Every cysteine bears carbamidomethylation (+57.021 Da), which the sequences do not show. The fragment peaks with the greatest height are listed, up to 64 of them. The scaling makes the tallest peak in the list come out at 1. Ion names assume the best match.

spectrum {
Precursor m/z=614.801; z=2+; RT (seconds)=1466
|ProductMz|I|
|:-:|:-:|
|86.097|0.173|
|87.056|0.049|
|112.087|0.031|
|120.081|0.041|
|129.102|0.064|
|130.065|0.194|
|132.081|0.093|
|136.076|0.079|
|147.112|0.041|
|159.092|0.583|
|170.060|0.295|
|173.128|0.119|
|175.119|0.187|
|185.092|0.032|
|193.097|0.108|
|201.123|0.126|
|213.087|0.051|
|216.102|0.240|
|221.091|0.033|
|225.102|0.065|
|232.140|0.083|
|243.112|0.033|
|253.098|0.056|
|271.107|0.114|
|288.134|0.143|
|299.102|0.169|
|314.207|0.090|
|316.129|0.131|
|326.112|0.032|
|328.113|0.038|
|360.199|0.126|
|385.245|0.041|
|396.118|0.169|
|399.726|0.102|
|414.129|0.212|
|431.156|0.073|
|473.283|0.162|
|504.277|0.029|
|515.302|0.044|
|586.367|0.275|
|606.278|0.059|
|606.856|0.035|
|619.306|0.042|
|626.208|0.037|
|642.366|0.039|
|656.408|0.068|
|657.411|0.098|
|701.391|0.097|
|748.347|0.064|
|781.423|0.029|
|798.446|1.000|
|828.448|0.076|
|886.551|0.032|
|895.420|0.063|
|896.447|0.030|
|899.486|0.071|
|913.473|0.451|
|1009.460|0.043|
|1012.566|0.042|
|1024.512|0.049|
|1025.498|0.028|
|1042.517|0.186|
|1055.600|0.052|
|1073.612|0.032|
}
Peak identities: 798.446 = y7; 159.092 = imm W; 913.473 = y8; 586.367 = y5; 175.119 = y1; 1042.517 = y9; 86.097 = imm L/I; 473.283 = y4; 288.134 = a2; 316.129 = b2; 360.199 = y3; 399.726 = y7^2; 701.391 = y6; 232.140 = y2; 431.156 = b3; 213.087 = DP internal; 1024.512 = y9-18; 328.113 = DPD internal; 185.092 = DP-28 internal; 112.087 = imm R-17; 896.447 = y8-17; 781.423 = y7-17; 1025.498 = y9-17
Putative peptide: WEDPDLLQGR [99%]
Theoretical neutral mass: 1227.5884 Da; Matched intensity: 55%; Cleavages seen: 9 of 9; Protein match: Cytochrome c oxidase assembly protein COX16 homolog, mitochondrial (COX16, Q9P0S2); Location: 87-96; Organism: Homo sapiens; Order not shown by the fragments: none

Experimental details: Organism(s): Homo sapiens. Sample conditions: run type: fraction series; strain: MHCC97H; material: cells; health: hepatocellular carcinoma; method: Q Exactive, data-dependent LC-MS/MS; fraction: fraction 22. Ions fragmented via HCD.